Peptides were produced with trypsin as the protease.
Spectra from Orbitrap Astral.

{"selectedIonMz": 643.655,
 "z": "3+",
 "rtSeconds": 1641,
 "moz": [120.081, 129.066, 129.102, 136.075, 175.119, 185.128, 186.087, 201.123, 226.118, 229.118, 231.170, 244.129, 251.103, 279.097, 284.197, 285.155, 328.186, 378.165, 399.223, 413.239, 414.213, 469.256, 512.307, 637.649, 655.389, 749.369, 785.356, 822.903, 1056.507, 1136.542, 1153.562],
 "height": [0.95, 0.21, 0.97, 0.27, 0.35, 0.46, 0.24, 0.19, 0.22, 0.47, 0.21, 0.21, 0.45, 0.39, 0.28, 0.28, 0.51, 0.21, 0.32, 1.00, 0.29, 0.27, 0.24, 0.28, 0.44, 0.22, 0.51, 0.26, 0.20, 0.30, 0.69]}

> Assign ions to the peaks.
m/z 120.081: Imm-F
m/z 175.119: y1
m/z 186.087: b2
m/z 201.123: int LS
m/z 244.129: int DK
m/z 285.155: b3
m/z 414.213: b4-H2O
m/z 469.256: y3
m/z 637.649: parent-H2O+++
m/z 749.369: y13++
m/z 785.356: y6
m/z 822.903: y14++
m/z 1056.507: y9
m/z 1136.542: y10-NH3
m/z 1153.562: y10

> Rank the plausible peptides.
QGVFTDKPGTLSNDFFR (99%)

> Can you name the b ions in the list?
b2 and b3.

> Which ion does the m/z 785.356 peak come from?
The peak at m/z 785.356 is the ion y6, which here means the last 6 residues (SNDFFR), charge 1+.

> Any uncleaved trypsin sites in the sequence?
Count: 0.

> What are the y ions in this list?
y1, y3, y6, y9, y10, y13 and y14.